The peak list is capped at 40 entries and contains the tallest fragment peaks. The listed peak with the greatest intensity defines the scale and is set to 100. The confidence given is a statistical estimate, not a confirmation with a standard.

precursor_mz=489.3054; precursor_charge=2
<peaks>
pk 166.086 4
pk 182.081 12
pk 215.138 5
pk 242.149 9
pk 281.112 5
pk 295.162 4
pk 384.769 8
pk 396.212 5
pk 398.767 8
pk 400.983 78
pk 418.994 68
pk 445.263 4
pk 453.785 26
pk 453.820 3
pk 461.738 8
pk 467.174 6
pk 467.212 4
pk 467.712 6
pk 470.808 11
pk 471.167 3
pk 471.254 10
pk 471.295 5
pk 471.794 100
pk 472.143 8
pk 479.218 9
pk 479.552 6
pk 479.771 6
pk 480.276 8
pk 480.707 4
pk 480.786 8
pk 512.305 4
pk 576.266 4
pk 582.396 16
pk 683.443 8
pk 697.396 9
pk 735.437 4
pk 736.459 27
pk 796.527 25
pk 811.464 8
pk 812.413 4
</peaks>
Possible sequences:
1) LQKVITLY, probability 0.95
Chemical formula: C47H80N10O12
Calculated mass: 976.5957 Da
Share of listed intensity explained: 22%
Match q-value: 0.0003
Species: Homo sapiens
Neutral mass: 976.596 Da
Explained peaks: 182.08 (y1), 295.16 (y2), 396.21 (y3), 736.46 (y6), 242.15 (b2), 582.40 (b5), 683.44 (b6), 796.53 (b7), 398.77 (b7^2), 480.79 (p-NH3^2)

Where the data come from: The sample derives from Homo sapiens. Recorded for this sample: material: tumor tissue; clinical group: clear cell renal cell carcinoma; extract: HLA class I peptides (W6/32 immunoprecipitation). Protease treatment was omitted before the peptides were measured. Instrument and fragmentation method: LTQ Orbitrap, CID.